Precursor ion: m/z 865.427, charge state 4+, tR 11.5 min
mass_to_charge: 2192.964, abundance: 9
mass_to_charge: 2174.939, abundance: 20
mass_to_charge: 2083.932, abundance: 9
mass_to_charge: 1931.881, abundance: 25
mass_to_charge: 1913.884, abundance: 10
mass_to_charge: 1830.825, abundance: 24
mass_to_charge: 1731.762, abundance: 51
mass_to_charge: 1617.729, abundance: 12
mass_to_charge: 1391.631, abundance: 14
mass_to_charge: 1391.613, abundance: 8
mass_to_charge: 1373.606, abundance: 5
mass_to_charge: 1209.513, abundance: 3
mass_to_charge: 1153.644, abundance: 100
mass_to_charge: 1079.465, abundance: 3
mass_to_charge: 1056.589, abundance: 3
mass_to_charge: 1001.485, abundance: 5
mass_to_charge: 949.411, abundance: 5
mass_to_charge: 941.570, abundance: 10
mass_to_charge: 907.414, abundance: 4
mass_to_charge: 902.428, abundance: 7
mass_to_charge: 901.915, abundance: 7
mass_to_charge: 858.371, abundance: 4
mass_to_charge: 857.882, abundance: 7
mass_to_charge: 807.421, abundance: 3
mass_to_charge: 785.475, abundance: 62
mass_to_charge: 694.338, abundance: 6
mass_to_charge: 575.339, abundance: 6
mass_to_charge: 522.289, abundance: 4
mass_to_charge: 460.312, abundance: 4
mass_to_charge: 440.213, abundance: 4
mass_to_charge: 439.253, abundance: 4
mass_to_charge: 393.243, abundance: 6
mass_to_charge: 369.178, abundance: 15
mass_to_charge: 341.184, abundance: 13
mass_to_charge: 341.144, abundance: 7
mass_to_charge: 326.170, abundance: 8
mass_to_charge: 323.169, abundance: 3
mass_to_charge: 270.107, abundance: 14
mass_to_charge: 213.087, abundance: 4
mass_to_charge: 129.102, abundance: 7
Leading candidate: KTSEEGTSEENKAPENVTC[Carbamidomethyl]TIPDGVPIDITVK 0.90
Mods: carbamidomethylation on C19; Formula: C145H240N38O57S; Calculated monoisotopic mass: 3457.6770 Da; Intensity explained: 85%; Cleavages seen: 13 of 31; Observed mass: 3457.679 Da
Identified fragments: y_1-H2O = 129.102, int PD = 213.087, int PDG = 270.107, int IPD = 326.170, int PEN = 341.144, int PDGV = 369.178, y_7^2 = 393.243, int PIDI = 439.253, int PENV = 440.213, y_4 = 460.312, y_5 = 575.339, y_7 = 785.475, b_16-NH3^2 = 857.882, b_17-NH3^2 = 907.414, y_9 = 941.570, b_9 = 949.411, y_10 = 1056.589, y_11 = 1153.644, b_13-H2O = 1373.606, b_13 = 1391.631, b_15 = 1617.729, b_16 = 1731.762, b_17 = 1830.825, b_18-H2O = 1913.884, b_18 = 1931.881, b_20-H2O = 2174.939, b_20 = 2192.964

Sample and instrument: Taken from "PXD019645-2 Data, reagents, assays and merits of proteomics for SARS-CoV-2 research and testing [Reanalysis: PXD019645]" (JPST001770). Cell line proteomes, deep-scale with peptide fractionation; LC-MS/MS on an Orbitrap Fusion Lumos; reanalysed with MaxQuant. The proteins underwent trypsin digestion. MS/MS acquired on Orbitrap Fusion Lumos.